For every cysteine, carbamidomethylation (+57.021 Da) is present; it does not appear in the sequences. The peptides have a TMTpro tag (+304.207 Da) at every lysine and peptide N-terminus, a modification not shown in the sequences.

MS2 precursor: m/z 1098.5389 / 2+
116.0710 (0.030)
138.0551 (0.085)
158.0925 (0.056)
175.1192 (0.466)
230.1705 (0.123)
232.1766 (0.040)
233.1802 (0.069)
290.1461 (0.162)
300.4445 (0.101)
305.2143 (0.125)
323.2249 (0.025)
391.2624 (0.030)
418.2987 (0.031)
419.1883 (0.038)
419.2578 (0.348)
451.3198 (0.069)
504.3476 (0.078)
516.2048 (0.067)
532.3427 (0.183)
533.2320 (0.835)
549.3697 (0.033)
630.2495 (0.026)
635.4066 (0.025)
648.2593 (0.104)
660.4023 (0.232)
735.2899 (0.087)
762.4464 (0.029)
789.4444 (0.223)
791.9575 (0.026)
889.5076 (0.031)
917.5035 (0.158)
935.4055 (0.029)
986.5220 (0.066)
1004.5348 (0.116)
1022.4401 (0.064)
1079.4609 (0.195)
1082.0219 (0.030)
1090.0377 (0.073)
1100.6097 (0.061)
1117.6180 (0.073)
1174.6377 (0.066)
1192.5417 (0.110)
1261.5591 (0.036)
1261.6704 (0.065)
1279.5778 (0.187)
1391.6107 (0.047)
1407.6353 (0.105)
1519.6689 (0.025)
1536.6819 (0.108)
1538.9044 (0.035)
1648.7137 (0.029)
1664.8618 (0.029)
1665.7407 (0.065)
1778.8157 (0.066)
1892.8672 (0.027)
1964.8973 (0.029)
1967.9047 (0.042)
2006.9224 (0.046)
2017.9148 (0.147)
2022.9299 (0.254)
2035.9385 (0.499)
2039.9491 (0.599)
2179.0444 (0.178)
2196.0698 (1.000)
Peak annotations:
175.1192 y1 +R
290.1461 y2 +D
419.1883 y3 +E
533.2320 y4 +N
648.2593 y5 +D
735.2899 y6 +S
935.4055 y8 +SL
1022.4401 y9 +S
1079.4609 y10 +G
1192.5417 y11 +L
1279.5778 y12 +S
1407.6353 y13 +Q
1536.6819 y14 +E
419.2578 b1 +N
532.3427 b2 +L
660.4023 b3 +Q
789.4444 b4 +E
917.5035 b5 +Q
1004.5348 b6 +S
1117.6180 b7 +L
1174.6377 b8 +G
1261.6704 b9 +S
158.0925 y1-NH3
516.2048 y4-NH3
630.2495 y5-H2O
1261.5591 y12-H2O
986.5220 b6-H2O
391.2624 a1
504.3476 a2
889.5076 a5
2196.0698 precursor
305.2143 cleaved tag
Likeliest peptide: NLQEQSLGSSLSDNEDR
Confidence in the match: 99%
Elemental formula: C82[13C]7H147N25[15N]2O37 | Calculated mass: 2195.0627 Da | Precursor error: +0.3 ppm | Explained intensity: 65% | Bond coverage: 15 of 16 | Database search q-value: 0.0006 | From protein: Coiled-coil domain-containing protein 141 (CCDC141, Q6ZP82) | Protein's organism: Homo sapiens | Stretches of unproven order: S10-L11

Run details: Sample source (organism): Homo sapiens. Enzymatic digestion was performed using trypsin. What were the spectra measured on? Q Exactive HF-X. Multiply charged fragments may be listed at their singly charged m/z, since the data were charge-deconvoluted.